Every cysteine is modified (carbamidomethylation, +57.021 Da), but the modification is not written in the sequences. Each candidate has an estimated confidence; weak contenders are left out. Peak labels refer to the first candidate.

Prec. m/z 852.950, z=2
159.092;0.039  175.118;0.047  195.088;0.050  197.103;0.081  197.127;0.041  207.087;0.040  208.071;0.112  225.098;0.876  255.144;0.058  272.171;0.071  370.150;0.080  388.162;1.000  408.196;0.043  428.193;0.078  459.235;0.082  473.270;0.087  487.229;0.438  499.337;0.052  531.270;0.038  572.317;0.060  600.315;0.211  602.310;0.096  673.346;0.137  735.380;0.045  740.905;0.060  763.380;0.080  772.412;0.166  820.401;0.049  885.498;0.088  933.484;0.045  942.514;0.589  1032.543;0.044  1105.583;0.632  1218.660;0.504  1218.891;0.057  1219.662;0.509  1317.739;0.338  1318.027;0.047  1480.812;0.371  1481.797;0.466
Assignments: 175.118 [y(1)] | 197.103 [a(2)] | 207.087 [b(2)-H2O] | 225.098 [b(2)] | 255.144 [y(2)-NH3] | 272.171 [y(2)] | 370.150 [b(3)-H2O] | 388.162 [b(3)] | 459.235 [a(4)] | 487.229 [b(4)] | 531.270 [y(4)] | 572.317 [a(5)] | 600.315 [b(5)] | 602.310 [y(5)] | 673.346 [y(6)] | 735.380 [a(6)] | 740.905 [y(13)++] | 763.380 [b(6)] | 772.412 [y(7)] | 820.401 [b(7)] | 885.498 [y(8)] | 933.484 [b(8)] | 942.514 [y(9)] | 1032.543 [b(9)] | 1105.583 [y(10)] | 1218.660 [y(11)] | 1219.662 [y(11) 13C] | 1317.739 [y(12)] | 1480.812 [y(13)]
First choice: SHYVLYGLVAAMQPR (prob. 99%)
Mods: none
Elemental formula: C78H121N21O20S
Theoretical neutral mass: 1703.8817 Da
Share of listed intensity explained: 86%
Bonds covered: 12 of 14
Species: Mus musculus

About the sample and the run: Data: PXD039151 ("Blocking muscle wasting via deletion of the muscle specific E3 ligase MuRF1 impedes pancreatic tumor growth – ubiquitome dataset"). Species: Mus musculus. Sample details: material: tibialis anterior muscle (pooled); extract: diGly (K-ε-GG) ubiquitin remnant peptide enrichment. Protease: trypsin. The instrument was Orbitrap Fusion Lumos, and the fragmentation method was HCD.